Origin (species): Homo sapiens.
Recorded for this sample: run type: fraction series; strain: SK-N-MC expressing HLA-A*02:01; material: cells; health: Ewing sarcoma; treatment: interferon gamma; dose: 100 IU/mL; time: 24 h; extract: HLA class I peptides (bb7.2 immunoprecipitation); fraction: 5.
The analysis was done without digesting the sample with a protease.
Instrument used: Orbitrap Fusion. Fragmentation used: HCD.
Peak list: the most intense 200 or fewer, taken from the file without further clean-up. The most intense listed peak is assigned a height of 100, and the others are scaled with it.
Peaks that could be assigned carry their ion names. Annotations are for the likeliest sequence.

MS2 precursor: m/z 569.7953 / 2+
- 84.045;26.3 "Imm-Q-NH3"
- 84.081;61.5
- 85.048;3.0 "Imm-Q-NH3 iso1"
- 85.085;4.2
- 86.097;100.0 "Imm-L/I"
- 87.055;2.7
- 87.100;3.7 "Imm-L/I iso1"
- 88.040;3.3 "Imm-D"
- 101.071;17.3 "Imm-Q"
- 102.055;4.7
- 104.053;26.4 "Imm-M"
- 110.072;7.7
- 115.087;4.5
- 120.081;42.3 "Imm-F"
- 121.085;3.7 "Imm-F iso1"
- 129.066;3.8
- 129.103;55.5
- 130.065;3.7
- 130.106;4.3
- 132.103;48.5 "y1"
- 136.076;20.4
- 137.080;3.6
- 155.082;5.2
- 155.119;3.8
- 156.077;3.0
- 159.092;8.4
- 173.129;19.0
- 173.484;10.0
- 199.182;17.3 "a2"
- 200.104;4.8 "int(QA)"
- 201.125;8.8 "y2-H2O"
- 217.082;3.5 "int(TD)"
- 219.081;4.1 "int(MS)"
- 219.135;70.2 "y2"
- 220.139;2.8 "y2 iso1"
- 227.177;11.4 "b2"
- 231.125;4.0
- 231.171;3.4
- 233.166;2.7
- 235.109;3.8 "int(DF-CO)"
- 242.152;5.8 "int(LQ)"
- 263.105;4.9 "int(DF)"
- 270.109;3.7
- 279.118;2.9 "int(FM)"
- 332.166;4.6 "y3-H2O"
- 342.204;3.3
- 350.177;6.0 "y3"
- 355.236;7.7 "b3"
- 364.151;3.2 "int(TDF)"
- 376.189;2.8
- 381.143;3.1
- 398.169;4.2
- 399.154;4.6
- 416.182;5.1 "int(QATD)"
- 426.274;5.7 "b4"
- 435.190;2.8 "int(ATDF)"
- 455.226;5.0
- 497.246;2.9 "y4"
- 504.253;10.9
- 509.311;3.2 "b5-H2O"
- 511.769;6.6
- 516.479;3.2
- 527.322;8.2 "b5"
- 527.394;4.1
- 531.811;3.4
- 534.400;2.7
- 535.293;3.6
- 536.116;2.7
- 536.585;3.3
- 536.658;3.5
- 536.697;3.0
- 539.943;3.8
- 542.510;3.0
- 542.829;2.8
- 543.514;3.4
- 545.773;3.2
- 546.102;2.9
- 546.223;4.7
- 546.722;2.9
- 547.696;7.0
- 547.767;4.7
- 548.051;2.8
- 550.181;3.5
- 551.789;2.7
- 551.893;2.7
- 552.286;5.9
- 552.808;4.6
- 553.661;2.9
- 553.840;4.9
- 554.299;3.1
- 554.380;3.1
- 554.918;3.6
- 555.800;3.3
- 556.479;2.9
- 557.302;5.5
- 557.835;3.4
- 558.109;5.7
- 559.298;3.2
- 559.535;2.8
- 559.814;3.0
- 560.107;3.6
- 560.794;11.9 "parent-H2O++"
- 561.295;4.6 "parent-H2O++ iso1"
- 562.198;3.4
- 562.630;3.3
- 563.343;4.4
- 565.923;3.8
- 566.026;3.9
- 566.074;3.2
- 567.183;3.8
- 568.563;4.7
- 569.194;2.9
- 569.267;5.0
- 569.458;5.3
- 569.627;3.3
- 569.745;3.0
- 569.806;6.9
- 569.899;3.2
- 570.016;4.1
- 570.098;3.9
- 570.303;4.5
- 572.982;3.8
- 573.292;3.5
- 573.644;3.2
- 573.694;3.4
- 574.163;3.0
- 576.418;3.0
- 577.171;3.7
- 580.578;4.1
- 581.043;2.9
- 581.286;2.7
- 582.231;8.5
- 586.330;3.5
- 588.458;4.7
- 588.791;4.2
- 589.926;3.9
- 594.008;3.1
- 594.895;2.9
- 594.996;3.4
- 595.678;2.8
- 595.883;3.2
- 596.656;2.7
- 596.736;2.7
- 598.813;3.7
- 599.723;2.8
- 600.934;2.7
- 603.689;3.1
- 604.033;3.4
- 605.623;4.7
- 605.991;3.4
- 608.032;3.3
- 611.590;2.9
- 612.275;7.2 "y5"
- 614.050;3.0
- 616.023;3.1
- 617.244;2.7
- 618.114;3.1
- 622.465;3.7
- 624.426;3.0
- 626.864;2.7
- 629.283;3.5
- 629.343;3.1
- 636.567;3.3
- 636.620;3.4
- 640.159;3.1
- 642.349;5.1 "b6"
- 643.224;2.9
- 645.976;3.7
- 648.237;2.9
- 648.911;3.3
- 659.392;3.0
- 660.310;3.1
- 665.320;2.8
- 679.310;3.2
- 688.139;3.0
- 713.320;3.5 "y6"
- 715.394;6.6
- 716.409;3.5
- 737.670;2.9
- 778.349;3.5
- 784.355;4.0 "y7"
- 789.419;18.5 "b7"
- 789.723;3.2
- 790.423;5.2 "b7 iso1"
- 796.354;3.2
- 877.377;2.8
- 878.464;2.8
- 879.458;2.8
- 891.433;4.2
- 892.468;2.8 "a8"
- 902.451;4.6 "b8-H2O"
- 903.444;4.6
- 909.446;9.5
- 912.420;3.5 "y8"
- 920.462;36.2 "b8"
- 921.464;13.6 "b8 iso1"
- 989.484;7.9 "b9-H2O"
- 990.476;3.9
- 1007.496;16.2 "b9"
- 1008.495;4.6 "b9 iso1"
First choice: LLQATDFMSL
Assignment confidence: 99%
Modified residues: none; Monoisotopic mass: 1137.5740 Da; Precursor mass error: +1.8 ppm; Backbone bonds with an ion: 8 of 9; Protein match: Thy-1 membrane glycoprotein (THY1, P04216); Location: 152-161